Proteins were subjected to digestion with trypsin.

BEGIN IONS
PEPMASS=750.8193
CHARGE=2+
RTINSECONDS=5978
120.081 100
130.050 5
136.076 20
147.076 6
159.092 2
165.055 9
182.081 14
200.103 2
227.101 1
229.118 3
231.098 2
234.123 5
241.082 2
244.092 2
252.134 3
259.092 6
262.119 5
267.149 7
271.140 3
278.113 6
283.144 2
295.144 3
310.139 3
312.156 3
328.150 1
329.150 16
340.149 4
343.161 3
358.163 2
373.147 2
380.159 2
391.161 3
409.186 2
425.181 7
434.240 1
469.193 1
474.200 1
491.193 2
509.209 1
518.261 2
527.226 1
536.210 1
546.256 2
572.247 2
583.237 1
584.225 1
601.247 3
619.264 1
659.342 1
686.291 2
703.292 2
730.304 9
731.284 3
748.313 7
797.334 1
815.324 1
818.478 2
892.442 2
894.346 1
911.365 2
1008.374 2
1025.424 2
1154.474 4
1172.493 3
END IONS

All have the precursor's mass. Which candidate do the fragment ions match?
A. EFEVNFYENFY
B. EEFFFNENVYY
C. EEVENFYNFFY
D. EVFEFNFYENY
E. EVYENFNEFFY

Selected: C, EEVENFYNFFY.

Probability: 0.99
Identified fragments:
- 120.081: imm F
- 136.076: imm Y
- 182.081: y1
- 229.118: int(EV)
- 231.098: a2
- 234.123: int(NF-CO)
- 241.082: b2-H2O
- 244.092: int(EN)
- 259.092: b2
- 262.119: int(NF)
- 267.149: int(FF-CO)
- 278.113: int(YN)
- 295.144: int(FF)
- 329.150: y2
- 340.149: b3-H2O
- 343.161: int(VEN)
- 358.163: b3
- 391.161: int(ENF)
- 409.186: int(NFF)
- 425.181: int(NFY)
- 469.193: b4-H2O
- 572.247: y4-H2O
- 583.237: b5-H2O
- 584.225: b5-NH3
- 601.247: b5
- 730.304: b6-H2O
- 731.284: b6-NH3
- 748.313: b6
- 894.346: b7-NH3
- 911.365: b7
- 1025.424: b8
- 1154.474: b9-H2O
- 1172.493: b9